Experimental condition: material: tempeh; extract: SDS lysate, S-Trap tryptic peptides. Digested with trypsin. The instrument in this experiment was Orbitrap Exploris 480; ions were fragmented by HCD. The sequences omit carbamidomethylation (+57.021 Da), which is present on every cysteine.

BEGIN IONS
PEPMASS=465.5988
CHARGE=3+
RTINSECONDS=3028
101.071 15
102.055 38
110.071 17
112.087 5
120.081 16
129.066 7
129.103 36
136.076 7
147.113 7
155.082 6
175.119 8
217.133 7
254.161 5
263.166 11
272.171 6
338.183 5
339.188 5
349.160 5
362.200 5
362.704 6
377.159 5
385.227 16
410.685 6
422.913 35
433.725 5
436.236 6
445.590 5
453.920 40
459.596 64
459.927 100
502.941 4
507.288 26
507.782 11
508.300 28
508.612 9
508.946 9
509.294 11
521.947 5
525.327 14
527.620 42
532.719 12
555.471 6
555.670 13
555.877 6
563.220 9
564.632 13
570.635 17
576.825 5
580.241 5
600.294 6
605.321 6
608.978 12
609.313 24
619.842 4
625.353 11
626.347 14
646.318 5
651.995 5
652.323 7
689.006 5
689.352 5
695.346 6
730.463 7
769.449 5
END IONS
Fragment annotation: 101.07 a1, 112.09 immonium R-NH3, 120.08 immonium F, 175.12 y1, 254.16 y2-H2O, 263.17 y4++, 272.17 y2, 362.20 b6++, 385.23 y6++, 422.91 y10+++, 459.60 prec-H2O+++, 459.93 prec-NH3+++, 507.29 y8++, 508.30 y4-NH3, 525.33 y4, 576.83 y9-NH3++, 609.31 b5-NH3, 625.35 y10-NH3++, 626.35 b5, 769.45 y6
Peptide call: QPRPFPFPRPR
Posterior probability: 99%
Formula: C66H99N21O13
Mass error: +1.0 ppm
Intensity explained: 48%
Neutral mass: 1393.775 Da